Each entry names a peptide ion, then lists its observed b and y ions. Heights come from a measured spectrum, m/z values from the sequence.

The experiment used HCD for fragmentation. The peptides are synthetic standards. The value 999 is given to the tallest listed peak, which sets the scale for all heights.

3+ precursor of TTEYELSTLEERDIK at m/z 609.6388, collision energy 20
[812.907, 999] "y13^2"|[748.386, 360] "y12^2"|[203.103, 310] "b2"|[666.854, 130] "y11^2"|
[260.197, 120] "y2"|[863.431, 110] "y14^2"|[602.333, 80] "y10^2"|[784.360, 60] "b13^2"|
[545.791, 50] "y9^2"|[332.145, 40] "b3"|[495.209, 20] "b4"|[147.113, 10] "y1"|
[502.275, 10] "y8^2"|[624.251, 10] "b5"

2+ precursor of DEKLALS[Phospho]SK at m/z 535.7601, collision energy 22
[478.247, 999] "y8^2"|[698.348, 370] "y6"|[413.725, 320] "y7^2"|[486.256, 310] "b4"|
[585.264, 280] "y5"|[234.145, 240] "y2"|[401.143, 240] "y3"|[826.443, 210] "y7"|
[670.377, 170] "b6"|[557.293, 150] "b5"|[245.077, 140] "b2"|[373.172, 130] "b3"|
[514.227, 130] "y4"|[147.113, 70] "y1"

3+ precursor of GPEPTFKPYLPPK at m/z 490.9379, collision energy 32
[341.218, 999] "y3"|[155.081, 490] "b2"|[594.345, 400] "y10^2"|[714.419, 370] "y6"|
[244.166, 330] "y2"|[284.124, 180] "b3"|[357.713, 110] "y6^2"|[147.113, 90] "y1"|
[989.582, 80] "y8"|[171.113, 70] "y3^2"|[454.302, 70] "y4"|[545.818, 70] "y9^2"|
[842.513, 70] "y7"|[1090.630, 60] "y9"|[617.366, 30] "y5"|[658.866, 30] "y11^2"|
[421.760, 20] "y7^2"|[629.293, 20] "b6"

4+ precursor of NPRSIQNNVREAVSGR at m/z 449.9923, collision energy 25
[551.292, 999] "y10^2"|[561.640, 599] "y15^3"|[615.321, 320] "y11^2"|[319.172, 280] "y3"|
[494.270, 250] "y9^2"|[437.249, 230] "y8^2"|[568.320, 150] "b5"|[387.714, 90] "y7^2"|
[529.289, 90] "y14^3"|[455.236, 80] "b4"|[348.693, 70] "b6^2"|[690.361, 70] "b12^2"|
[418.241, 50] "y4"|[410.550, 40] "y11^3"|[232.140, 30] "y2"|[696.379, 30] "b6"|
[160.090, 20] "y3^2"|[228.122, 20] "b4^2"|[284.664, 20] "b5^2"|[405.714, 20] "b7^2"|
[460.576, 20] "b12^3"|[654.842, 20] "b11^2"|[175.119, 10] "y1"|[209.624, 10] "y4^2"|
[367.863, 10] "y10^3"|[436.897, 10] "b11^3"|[462.736, 10] "b8^2"|[489.278, 10] "y5"|
[618.321, 10] "y6"|[715.379, 10] "y13^2"

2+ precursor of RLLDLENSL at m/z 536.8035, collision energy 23
[740.430, 999] "b6"|[854.473, 929] "b7"|[471.256, 769] "b8^2"|[219.134, 519] "y2"|
[941.505, 509] "b8"|[611.388, 490] "b5"|[132.102, 260] "y1"|[498.303, 210] "b4"|
[333.177, 180] "y3"|[427.740, 180] "b7^2"|[383.277, 150] "b3"|[370.719, 120] "b6^2"|
[270.192, 40] "b2"|[306.197, 20] "b5^2"|[575.304, 20] "y5"|[690.330, 20] "y6"

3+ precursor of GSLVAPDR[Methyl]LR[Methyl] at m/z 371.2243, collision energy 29
[427.764, 999] "y7^2"|[378.230, 769] "y6^2"|[484.306, 310] "y8^2"|[342.711, 230] "y5^2"|
[236.671, 220] "y3^2"|[189.135, 110] "y1"|[145.061, 70] "b2"|[684.415, 40] "y5"|
[258.145, 30] "b3"|[294.185, 20] "y4^2"|[302.219, 20] "y2"|[472.335, 10] "y3"

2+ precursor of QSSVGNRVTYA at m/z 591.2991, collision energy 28
[780.400, 999] "y7"|[253.118, 689] "y2"|[966.500, 659] "y9"|[216.098, 390] "b2"|
[929.480, 260] "b9"|[879.468, 240] "y8"|[1053.532, 170] "y10"|[723.378, 140] "y6"|
[546.775, 130] "b10^2"|[828.432, 120] "b8"|[465.244, 100] "b9^2"|[303.130, 90] "b3"|
[354.166, 90] "y3"|[609.336, 70] "y5"|[402.198, 50] "b4"|[414.720, 40] "b8^2"|
[729.364, 40] "b7"|[440.238, 20] "y8^2"

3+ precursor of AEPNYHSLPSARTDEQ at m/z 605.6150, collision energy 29
[807.879, 999] "y14^2"|[903.417, 430] "y8"|[201.087, 370] "b2"|[452.212, 290] "y8^2"|
[147.076, 100] "y1"|[1103.533, 100] "y10"|[806.364, 70] "y7"|[759.353, 50] "y13^2"|
[1016.501, 50] "y9"|[620.799, 40] "y11^2"|[702.331, 40] "y12^2"|[1240.592, 40] "y11"|
[719.332, 30] "y6"|[648.295, 20] "y5"|[548.757, 10] "b10^2"|[912.421, 10] "b8"

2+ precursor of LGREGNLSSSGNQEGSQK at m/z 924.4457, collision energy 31
[419.225, 999] "y4"|[1429.667, 749] "b14"|[548.267, 500] "y5"|[740.405, 500] "b7"|
[827.437, 450] "b8"|[1108.487, 450] "y11"|[1300.624, 390] "b13"|[362.203, 380] "y3"|
[914.469, 380] "b9"|[1172.565, 370] "b12"|[1573.720, 350] "b16"|[934.422, 320] "y9"|
[1001.501, 320] "b10"|[627.321, 300] "b6"|[275.171, 280] "y2"|[1486.688, 280] "b15"|
[1021.454, 260] "y10"|[851.393, 230] "b17^2"|[847.390, 220] "y8"|[1058.522, 220] "b11"|
[715.337, 210] "b14^2"|[867.904, 200] "y17^2"|[787.364, 190] "b16^2"|[147.113, 180] "y1"|
[327.214, 180] "b3"|[456.257, 180] "b4"|[650.816, 150] "b13^2"|[676.326, 130] "y6"|
[790.369, 70] "y7"|[839.393, 70] "y16^2"|[1701.779, 70] "b17"|[743.848, 60] "b15^2"|
[1221.571, 60] "y12"